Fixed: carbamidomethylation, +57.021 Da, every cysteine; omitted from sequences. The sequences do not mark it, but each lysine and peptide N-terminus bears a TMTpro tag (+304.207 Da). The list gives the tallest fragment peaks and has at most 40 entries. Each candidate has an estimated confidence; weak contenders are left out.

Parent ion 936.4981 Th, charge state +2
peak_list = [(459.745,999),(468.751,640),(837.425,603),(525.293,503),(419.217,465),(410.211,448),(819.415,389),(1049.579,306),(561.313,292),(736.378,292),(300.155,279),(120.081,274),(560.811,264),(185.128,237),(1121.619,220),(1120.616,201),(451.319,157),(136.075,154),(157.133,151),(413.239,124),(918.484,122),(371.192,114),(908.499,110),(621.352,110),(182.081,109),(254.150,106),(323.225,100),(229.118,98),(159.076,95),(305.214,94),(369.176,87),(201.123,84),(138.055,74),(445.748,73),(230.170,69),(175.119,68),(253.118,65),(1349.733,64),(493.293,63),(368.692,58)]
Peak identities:
ion	m/z
y1	182.081
y2	253.118
b2	493.293
b3	621.352
b4	736.378
b5	837.425
b7	1049.579
b8	1120.616
b5-H2O	819.415
b6-H2O	918.484
int(ALD)	300.155
int(ALDA)	371.192
int(IALD)	413.239
immonium Y	136.075
tag ion	305.214
b8+i	1121.619
Sequence: STQDTVIALDALSAY
Certainty: secure
Other possibilities: none in contention
Modified residues: only the fixed ones | Theoretical neutral mass: 1870.9849 Da | Mass error: -1.7 ppm | Intensity explained: 37% | Backbone bonds with an ion: 8 of 14 | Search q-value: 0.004 | Residues whose order the peaks leave open: S1-T2, V6-I7, L9-S13

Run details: Sampled organism(s): Homo sapiens. Digestion enzyme: trypsin. Precursors were fragmented using HCD; instrument: Orbitrap Exploris 480.